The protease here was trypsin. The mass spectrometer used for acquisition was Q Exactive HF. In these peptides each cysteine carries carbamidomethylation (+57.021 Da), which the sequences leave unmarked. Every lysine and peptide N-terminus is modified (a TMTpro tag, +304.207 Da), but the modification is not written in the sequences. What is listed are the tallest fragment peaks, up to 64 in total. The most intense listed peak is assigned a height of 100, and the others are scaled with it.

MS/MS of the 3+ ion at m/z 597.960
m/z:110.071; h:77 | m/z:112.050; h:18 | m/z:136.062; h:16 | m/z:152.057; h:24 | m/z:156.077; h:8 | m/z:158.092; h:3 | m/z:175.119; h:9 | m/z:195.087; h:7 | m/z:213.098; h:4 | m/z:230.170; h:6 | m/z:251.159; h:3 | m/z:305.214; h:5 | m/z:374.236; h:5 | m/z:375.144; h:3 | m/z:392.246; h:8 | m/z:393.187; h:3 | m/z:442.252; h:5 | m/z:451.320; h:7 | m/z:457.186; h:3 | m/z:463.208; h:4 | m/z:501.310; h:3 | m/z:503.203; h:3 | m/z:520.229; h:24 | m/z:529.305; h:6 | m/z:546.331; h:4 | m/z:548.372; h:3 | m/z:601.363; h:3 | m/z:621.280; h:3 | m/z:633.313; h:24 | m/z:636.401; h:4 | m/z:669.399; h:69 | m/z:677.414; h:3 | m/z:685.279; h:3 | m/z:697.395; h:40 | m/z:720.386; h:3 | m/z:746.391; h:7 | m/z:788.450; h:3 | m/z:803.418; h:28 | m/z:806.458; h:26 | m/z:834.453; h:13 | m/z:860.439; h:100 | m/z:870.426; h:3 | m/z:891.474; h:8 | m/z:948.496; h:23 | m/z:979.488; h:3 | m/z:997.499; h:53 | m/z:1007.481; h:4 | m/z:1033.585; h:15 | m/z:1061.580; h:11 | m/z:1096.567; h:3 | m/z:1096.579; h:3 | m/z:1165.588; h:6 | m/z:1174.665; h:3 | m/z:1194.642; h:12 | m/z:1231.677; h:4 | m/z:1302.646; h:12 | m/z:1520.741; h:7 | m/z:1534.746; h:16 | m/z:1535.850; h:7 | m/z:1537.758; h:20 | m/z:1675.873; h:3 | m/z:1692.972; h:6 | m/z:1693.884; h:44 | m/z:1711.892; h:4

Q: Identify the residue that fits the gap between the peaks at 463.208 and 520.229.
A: Taking the difference yields 57.021, in agreement with glycine (G), residue mass 57.021.

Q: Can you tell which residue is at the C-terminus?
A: Arginine (R).

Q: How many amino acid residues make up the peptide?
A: 14 residues.

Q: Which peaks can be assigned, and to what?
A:
175.119	y1
463.208	y4
520.229	y5
633.313	y6
746.391	y7
803.418	y8
860.439	y9
997.499	y10
1096.567	y11
392.246	b1
529.305	b2
158.092	y1-NH3
375.144	y3-NH3
503.203	y5-NH3
1165.588	y12-H3PO4
1302.646	y13-H3PO4
697.395	b4-H3PO4
834.453	b5-H3PO4
891.474	b6-H3PO4
948.496	b7-H3PO4
1061.580	b8-H3PO4
1174.665	b9-H3PO4
1231.677	b10-H3PO4
501.310	a2
195.087	internal-HG
110.071	imm. H
305.214	cleaved tag

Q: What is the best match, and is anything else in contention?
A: SHS(+79.97)VHGGLLGAGCR
Reliability: very strong, 99%

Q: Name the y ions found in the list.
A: y1, y4, y5, y6, y7, y8, y9, y10 and y11.